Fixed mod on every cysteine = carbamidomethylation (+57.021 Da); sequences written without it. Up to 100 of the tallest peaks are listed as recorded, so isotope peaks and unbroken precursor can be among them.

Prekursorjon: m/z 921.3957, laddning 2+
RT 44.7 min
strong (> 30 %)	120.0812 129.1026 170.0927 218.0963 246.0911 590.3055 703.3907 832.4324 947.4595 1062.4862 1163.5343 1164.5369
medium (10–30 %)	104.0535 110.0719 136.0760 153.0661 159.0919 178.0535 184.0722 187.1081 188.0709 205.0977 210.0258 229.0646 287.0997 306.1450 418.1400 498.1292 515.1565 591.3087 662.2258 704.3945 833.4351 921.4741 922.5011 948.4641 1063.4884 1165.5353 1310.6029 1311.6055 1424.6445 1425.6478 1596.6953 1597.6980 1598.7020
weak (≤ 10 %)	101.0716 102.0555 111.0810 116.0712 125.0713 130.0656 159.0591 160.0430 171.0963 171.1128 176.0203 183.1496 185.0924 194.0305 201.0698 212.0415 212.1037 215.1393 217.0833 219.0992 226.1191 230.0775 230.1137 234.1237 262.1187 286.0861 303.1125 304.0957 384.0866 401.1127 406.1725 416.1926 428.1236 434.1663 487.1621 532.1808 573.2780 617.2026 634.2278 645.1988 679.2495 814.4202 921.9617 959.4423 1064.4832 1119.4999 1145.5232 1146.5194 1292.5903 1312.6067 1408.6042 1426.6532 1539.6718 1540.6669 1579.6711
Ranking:
#1 NMGDNFTDDEIRQTW, 99%
Modified residues: none
Formula: C77H112N22O29S
Explained intensity: 69%
Termini: one end was not made by the enzyme
Order not fixed by the main ion series: N1-M2, R12-Q13
Explained peaks:
101.0716	Imm-Q
102.0555	Imm-E
104.0535	Imm-M
120.0812	Imm-F
159.0919	Imm-W
205.0977	y1
212.1037	internal QT-H2O
217.0833	internal TD
218.0963	a2
219.0992	a2+i
229.0646	b2-NH3
230.0775	internal DN
230.1137	internal QT
234.1237	internal NF-CO
246.0911	b2
262.1187	internal NF
286.0861	b3-NH3
287.0997	internal GDN
303.1125	b3
304.0957	internal MGD
306.1450	y2
401.1127	b4-NH3
416.1926	y3-H2O
418.1400	b4
434.1663	internal GDNF
515.1565	b5-NH3
532.1808	b5
573.2780	y4-NH3
590.3055	y4
591.3087	y4+i
662.2258	b6-NH3
679.2495	b6
703.3907	y5
704.3945	y5+i
814.4202	y6-H2O
832.4324	y6
833.4351	y6+i
947.4595	y7
948.4641	y7+i
1062.4862	y8
1063.4884	y8+i
1064.4832	y8+2i
1145.5232	y9-H2O
1146.5194	y9-H2O+i
1163.5343	y9
1164.5369	y9+i
1165.5353	y9+2i
1292.5903	y10-H2O
1310.6029	y10
1311.6055	y10+i
1312.6067	y10+2i
1424.6445	y11
1425.6478	y11+i
1426.6532	y11+2i
1539.6718	y12
1540.6669	y12+i
1579.6711	y13-NH3
1596.6953	y13
1597.6980	y13+i
1598.7020	y13+2i

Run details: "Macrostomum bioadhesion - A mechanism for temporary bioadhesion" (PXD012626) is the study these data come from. The biological source of the sample is Macrostomum lignano. Conditions of this sample: strain: DV1; material: tail tissue; extract: deglycosylated. Proteolytic enzyme: Lys-N. Data were collected with HCD fragmentation on Q Exactive.